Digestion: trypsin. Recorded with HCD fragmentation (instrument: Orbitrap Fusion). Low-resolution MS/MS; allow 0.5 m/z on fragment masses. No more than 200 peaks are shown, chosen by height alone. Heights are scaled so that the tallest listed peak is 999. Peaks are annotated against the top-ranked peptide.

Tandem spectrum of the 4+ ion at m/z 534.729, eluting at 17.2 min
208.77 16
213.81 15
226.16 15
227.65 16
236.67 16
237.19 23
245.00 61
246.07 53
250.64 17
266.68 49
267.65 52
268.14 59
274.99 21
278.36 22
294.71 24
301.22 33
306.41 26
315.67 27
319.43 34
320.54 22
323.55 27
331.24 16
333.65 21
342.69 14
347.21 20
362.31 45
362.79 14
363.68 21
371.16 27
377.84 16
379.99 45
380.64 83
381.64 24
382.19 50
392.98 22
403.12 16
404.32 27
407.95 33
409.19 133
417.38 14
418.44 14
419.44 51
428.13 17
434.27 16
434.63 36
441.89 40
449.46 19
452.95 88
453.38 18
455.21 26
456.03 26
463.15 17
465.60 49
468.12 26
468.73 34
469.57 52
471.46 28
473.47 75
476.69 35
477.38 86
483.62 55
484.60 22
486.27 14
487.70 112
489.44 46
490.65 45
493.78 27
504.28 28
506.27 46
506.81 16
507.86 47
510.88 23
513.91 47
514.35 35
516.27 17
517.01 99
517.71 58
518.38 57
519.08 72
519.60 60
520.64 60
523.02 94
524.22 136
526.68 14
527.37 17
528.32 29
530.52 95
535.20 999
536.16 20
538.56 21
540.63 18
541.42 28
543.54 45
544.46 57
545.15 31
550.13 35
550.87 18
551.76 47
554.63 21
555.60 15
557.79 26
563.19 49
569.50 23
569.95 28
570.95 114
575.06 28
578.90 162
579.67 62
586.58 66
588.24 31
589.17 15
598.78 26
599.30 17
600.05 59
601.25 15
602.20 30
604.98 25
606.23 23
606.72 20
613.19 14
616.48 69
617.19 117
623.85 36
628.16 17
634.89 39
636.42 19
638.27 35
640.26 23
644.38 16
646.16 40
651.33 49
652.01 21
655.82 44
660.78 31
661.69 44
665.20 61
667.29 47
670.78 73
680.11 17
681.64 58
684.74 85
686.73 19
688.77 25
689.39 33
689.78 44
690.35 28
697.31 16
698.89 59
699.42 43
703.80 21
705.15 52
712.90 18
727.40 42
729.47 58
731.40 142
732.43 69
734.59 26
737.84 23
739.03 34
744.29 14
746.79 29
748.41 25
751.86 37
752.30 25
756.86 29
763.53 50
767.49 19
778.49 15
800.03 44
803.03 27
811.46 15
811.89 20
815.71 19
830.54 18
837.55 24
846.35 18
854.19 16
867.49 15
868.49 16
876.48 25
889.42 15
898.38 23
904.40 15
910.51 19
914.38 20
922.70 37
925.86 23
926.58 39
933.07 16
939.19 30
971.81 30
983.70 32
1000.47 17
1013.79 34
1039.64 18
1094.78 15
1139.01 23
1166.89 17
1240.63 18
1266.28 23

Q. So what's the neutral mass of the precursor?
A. 2134.887 Da, from (m/z − 1.00728) × 4.

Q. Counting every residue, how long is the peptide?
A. It has 19 residues.

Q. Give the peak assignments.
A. {"616.48": "y_5", "731.40": "y_6 +D", "868.49": "y_7 +H", "506.81": "y_9++ +SG", "578.90": "y_11++ +GS", "586.58": "y_16+++", "519.60": "b_9++", "563.19": "b_10++ +S", "634.89": "b_12++ +SG", "469.57": "b_13+++ +H", "530.52": "parent-H2O++++", "732.43": "y_6 isotope"}

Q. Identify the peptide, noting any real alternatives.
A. HNQHQDGYGSSGHDQNQAR (almost certain, 99%)